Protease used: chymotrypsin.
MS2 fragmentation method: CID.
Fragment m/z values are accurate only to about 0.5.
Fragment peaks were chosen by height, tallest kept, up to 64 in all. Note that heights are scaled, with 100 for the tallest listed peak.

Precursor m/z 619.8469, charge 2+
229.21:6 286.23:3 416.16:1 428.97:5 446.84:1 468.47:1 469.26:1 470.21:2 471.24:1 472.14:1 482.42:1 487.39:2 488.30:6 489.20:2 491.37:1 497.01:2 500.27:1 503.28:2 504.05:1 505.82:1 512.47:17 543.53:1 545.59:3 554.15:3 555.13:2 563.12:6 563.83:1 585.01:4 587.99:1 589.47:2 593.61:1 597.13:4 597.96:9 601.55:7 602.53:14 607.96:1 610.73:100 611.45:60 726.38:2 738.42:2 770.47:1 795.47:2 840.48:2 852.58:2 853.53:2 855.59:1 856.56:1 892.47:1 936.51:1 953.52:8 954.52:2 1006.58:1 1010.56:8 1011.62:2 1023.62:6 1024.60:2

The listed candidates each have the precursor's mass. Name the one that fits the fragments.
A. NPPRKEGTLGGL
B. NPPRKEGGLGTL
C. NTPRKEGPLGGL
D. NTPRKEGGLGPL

Answer: D

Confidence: 0.99
Annotated peaks: 610.73 = p-H2O^2, 512.47 = y10^2, 1010.56 = b10, 953.52 = b9, 1023.62 = y10, 563.12 = y11^2, 229.21 = y2, 286.23 = y3, 726.38 = b6, 503.28 = y10-H2O^2, 954.52 = b9 isotope, 1024.60 = y10 isotope, 1011.62 = b10 isotope